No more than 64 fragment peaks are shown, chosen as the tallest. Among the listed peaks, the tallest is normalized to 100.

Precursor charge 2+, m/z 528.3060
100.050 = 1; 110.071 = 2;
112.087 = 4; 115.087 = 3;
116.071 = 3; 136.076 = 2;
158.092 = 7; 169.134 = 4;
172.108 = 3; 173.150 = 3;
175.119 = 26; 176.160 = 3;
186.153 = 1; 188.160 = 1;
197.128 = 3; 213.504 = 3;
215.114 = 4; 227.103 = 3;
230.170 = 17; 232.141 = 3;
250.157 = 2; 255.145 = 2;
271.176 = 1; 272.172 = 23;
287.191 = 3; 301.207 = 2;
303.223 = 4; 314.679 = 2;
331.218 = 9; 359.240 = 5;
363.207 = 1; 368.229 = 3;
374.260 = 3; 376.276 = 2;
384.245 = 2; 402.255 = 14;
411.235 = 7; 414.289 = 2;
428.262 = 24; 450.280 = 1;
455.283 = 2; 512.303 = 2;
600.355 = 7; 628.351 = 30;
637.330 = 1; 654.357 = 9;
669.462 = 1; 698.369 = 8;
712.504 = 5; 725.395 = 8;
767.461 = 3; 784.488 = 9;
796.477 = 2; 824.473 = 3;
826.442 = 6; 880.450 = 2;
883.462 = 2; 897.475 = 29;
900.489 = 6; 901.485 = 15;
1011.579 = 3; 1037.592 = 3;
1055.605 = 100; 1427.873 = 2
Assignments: 1055.605 parent | 628.351 b(4) | 175.119 y(1) | 428.262 y(4) | 230.170 tag ion | 402.255 b(2) | 654.357 y(6) | 331.218 b(1) | 158.092 y(1)-NH3 | 411.235 y(4)-NH3 | 600.355 a(4) | 112.087 imm R-NH3 | 303.223 a(1) | 215.114 y(2)-NH3 | 374.260 a(2) | 824.473 b(6) | 232.141 y(2) | 796.477 a(6) | 384.245 b(2)-H2O | 637.330 y(6)-NH3
What it could be:
* [TMT6plex]-TAPEPVGR, 0.99
PTMs: a TMT 6/10/11-plex tag on the N-terminus
Monoisotopic mass: 1054.5974 Da
Explained intensity: 59%
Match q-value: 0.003
Species: Homo sapiens
Measured neutral mass: 1054.597 Da

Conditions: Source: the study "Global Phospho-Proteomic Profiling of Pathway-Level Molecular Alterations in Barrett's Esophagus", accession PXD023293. Sampled organism(s): Homo sapiens. The sample: material: esophageal biopsy; multiplexed: Barrett's esophagus, paired adjacent normal and non-Barrett's control biopsies. Protein digestion was performed with trypsin. For these measurements the instrument was Q Exactive HF-X. Multiply charged fragments may be listed at their singly charged m/z, since the data were charge-deconvoluted.